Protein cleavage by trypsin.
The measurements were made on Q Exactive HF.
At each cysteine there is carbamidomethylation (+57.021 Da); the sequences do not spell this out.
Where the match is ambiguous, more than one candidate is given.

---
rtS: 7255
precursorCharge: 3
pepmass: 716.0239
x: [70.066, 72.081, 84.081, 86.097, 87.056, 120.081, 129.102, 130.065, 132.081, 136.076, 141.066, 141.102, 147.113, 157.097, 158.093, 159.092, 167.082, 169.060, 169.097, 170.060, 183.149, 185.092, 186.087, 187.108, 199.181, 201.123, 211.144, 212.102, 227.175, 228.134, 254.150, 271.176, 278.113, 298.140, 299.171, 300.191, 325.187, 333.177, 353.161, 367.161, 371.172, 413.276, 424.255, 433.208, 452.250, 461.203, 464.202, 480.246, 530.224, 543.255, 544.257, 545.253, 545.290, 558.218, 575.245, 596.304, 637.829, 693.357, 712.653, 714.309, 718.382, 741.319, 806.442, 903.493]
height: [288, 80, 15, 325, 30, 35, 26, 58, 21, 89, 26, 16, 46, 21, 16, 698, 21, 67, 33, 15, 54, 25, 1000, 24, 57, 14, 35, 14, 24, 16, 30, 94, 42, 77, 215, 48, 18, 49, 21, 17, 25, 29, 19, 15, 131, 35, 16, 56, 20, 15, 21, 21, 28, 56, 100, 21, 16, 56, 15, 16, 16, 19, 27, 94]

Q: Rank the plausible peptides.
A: ANIPAEYNPSWPINVFGEK [high]

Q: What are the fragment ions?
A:
- y1, 147.11
- y3, 333.18
- y4, 480.25
- y6, 693.36
- y7, 806.44
- y8, 903.49
- y8(2+), 452.25
- y9(2+), 545.29
- b2, 186.09
- b3, 299.17
- b6, 596.30
- y1-H2O, 129.10
- b2-NH3, 169.06
- a2, 158.09
- a3, 271.18
- int. PA-CO, 141.10
- int. PS-CO, 157.10
- int. PS-H2O, 167.08
- int. PA, 169.10
- int. IP-CO, 183.15
- int. PS, 185.09
- int. IP, 211.14
- int. NP, 212.10
- int. NI, 228.13
- int. YN, 278.11
- int. PAE, 298.14
- int. NIP, 325.19
- int. PSW-H2O, 353.16
- int. PSW, 371.17
- int. PINV, 424.26
- int. VFGE, 433.21
- int. PAEY, 461.20
- int. PAEYN, 575.25
- imm(P), 70.07
- imm(V), 72.08
- imm(K-NH3), 84.08
- imm(L/I), 86.10
- imm(N), 87.06
- imm(F), 120.08
- imm(Y), 136.08
- imm(W), 159.09

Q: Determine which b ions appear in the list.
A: b2, b3 and b6.

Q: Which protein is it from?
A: Oxidoreductase (CNAG_03983, J9VH48), residues 292 to 310.

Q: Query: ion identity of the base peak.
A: m/z 186.087 is labelled b2, which refers to the first 2 residues (AN), charge 1+.

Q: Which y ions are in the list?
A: y1, y3, y4, y6, y7, y8 and y9.